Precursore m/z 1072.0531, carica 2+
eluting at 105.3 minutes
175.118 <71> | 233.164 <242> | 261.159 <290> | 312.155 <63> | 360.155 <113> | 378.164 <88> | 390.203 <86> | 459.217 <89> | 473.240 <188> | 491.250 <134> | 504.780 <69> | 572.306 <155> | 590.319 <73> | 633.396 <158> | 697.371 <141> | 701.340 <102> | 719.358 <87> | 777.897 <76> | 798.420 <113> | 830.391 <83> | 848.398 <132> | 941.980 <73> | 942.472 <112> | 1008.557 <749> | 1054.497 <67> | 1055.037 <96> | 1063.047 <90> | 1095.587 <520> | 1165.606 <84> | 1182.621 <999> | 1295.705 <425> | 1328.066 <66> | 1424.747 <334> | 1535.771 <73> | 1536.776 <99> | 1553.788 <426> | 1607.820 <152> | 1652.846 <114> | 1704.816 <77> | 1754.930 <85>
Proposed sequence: LFETVEELSSPLTAH(cam)VTGR
Reliability: 0.70
Close rivals: something else 0.30
Assigned peaks: y1 175.118, y6 697.371, y7 798.420, y9 1008.557, y9++ 504.780, y10 1095.587, y11 1182.621, y12 1295.705, y13 1424.747, y14 1553.788, y15 1652.846, y17++ 941.980, b2 261.159, b3 390.203, b4 491.250, b5 590.319, b6 719.358, b7 848.398, y11-NH3 1165.606, y14-H2O 1535.771, y14-NH3 1536.776, b4-H2O 473.240, b5-H2O 572.306, b7-H2O 830.391, a2 233.164, precursor-H2O++ 1063.047, FET-H2O internal 360.155, FET internal 378.164

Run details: The analysed material came from Homo sapiens. Experimental condition: material: retinal pigment epithelium, organelle-enriched fraction; clinical group: early AMD (Minnesota Grading System stage 2). Digest: trypsin. Instrument of acquisition: Orbitrap Fusion Lumos.